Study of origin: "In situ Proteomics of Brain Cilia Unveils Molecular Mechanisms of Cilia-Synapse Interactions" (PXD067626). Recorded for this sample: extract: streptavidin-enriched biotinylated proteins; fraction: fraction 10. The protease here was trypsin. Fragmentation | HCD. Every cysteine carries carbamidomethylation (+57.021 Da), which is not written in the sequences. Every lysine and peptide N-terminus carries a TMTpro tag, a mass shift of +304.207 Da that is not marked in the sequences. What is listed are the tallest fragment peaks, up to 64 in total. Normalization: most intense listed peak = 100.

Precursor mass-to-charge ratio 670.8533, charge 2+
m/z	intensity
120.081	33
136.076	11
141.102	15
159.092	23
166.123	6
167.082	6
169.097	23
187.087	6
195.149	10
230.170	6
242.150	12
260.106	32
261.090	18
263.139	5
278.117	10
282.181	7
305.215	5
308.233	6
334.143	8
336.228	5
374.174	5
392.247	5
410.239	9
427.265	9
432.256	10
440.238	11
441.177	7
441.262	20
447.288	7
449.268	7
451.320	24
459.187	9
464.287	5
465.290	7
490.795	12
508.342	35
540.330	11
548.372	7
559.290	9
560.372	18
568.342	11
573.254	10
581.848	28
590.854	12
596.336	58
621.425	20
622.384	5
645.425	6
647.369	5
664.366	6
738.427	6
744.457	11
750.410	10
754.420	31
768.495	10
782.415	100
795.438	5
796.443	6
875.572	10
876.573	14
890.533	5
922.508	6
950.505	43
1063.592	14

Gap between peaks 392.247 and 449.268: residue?
Gap: 57.021 | Match: glycine (G) | Residue mass: 57.021

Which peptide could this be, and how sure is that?
SGFWPALQM
Match probability: 99%
Alternatives: n/a

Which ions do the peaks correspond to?
b4 782.42
b3 596.34
b6 950.51
Imm-F 120.08
y2-H2O 260.11
a4 754.42
Imm-W 159.09
y2-NH3 261.09
b7 1063.59
a3 568.34
y2 278.12
y5 559.29
internal-PALQ 410.24
b2 449.27
internal-PAL 282.18
a6 922.51
y3-NH3 374.17
intact tag 305.22
b1 392.25